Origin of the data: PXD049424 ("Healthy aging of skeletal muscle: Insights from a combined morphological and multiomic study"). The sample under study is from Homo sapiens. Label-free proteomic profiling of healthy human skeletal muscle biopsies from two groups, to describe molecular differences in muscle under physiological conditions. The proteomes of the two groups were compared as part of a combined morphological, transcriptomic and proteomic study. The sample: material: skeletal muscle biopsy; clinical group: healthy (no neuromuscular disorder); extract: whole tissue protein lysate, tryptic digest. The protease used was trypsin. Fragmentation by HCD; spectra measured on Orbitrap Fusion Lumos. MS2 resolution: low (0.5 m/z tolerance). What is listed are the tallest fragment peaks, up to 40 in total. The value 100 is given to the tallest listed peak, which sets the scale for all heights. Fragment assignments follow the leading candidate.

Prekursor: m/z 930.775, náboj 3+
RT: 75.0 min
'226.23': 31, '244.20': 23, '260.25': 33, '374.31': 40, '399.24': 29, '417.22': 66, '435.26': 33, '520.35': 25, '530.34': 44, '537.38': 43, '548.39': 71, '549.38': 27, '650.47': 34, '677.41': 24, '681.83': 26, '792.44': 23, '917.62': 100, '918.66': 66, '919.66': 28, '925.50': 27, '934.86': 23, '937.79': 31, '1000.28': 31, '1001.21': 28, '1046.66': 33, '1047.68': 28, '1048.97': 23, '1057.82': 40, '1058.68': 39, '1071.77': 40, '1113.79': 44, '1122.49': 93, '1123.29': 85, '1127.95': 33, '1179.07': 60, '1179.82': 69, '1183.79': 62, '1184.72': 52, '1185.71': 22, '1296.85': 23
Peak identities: y8 = 917.62 | y19²⁺ = 1122.49 | b4 = 548.39 | b3-H2O = 417.22 | y8 M+1 = 918.66 | y10 = 1183.79 | y20²⁺ = 1179.07 | y10 M+1 = 1184.72 | b4-H2O = 530.34 | y4 = 537.38 | y18²⁺ = 1057.82 | y3 = 374.31 | y5 = 650.47 | y2 = 260.25 | b19²⁺ = 1127.95 | y9 = 1046.66 | b3 = 435.26 | y17²⁺ = 1000.28 | b15²⁺ = 937.79 | y9 M+1 = 1047.68 | b4 M+1 = 549.38 | y4-NH3 or a4 = 520.35 | b5 = 677.41 | y11 = 1296.85 | y16²⁺ = 934.86 | b6 = 792.44
Suggested sequence: [Formyl]-YDKIEDMAMMTHLHEPAVLYNLK
Match probability: 80%
Alternative assignments: YDK[Formyl]IEDMAMMTHLHEPAVLYNLK [5%]; none of these [15%]
Too few site-determining ions to place the modification firmly.
Neutral mass: 2789.303 Da